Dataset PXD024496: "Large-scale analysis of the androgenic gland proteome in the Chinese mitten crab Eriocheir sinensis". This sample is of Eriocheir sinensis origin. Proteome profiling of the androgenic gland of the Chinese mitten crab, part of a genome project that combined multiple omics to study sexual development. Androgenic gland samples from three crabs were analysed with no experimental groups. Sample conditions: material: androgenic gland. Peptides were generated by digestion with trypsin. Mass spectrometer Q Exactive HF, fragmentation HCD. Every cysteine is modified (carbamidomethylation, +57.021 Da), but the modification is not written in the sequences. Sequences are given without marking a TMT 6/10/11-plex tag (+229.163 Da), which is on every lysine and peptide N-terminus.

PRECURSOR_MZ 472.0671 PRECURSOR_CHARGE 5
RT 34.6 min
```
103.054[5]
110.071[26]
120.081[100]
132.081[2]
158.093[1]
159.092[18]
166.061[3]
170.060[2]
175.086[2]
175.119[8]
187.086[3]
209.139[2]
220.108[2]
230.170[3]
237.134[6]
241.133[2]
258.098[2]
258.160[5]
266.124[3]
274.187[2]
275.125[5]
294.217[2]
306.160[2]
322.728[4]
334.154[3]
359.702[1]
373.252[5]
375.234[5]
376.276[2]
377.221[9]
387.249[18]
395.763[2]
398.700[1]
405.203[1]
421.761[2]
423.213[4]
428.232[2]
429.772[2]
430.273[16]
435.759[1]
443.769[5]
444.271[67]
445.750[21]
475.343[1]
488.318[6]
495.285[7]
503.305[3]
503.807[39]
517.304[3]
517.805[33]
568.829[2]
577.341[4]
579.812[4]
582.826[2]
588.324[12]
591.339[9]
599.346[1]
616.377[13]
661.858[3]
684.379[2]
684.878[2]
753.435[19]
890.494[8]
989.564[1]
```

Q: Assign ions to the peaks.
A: 175.119 (y1) | 274.187 (y2) | 375.234 (y3) | 488.318 (y4) | 616.377 (y5) | 753.435 (y6) | 377.221 (y6 2+) | 890.494 (y7) | 445.750 (y7 2+) | 989.564 (y8) | 495.285 (y8 2+) | 588.324 (y9 2+) | 661.858 (y10 2+) | 294.217 (b1 2+) | 322.728 (b2 2+) | 387.249 (b3 2+) | 444.271 (b4 2+) | 517.805 (b5 2+) | 591.339 (b6 2+) | 684.379 (b7 2+) | 158.093 (y1-NH3) | 599.346 (y5-NH3) | 579.812 (y9-NH3 2+) | 435.759 (b4-NH3 2+) | 582.826 (b6-NH3 2+) | 209.139 (int(VH-CO)) | 237.134 (int(VH)) | 266.124 (int(HQ)) | 275.125 (int(HH)) | 306.160 (int(FW-CO)) | 334.154 (int(FW)) | 423.213 (int(WVH)) | 110.071 (imm(H)) | 120.081 (imm(F)) | 159.092 (imm(W)) | 230.170 (cleaved tag) | 684.878 (b7 2+ iso1)

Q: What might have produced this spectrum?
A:
- KGENFFWVHHQLTVR	99%

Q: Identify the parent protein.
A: Hemocyanin subunit 6 (K4EJG5), residues 251 to 265.

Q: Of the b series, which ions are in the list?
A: b1, b2, b3, b4, b5, b6 and b7.

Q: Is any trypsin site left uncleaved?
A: 1, on the C-terminal side of K1.

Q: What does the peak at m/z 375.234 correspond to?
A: Assignment for m/z 375.234: y3, i.e. the last 3 residues (TVR), charge 1+.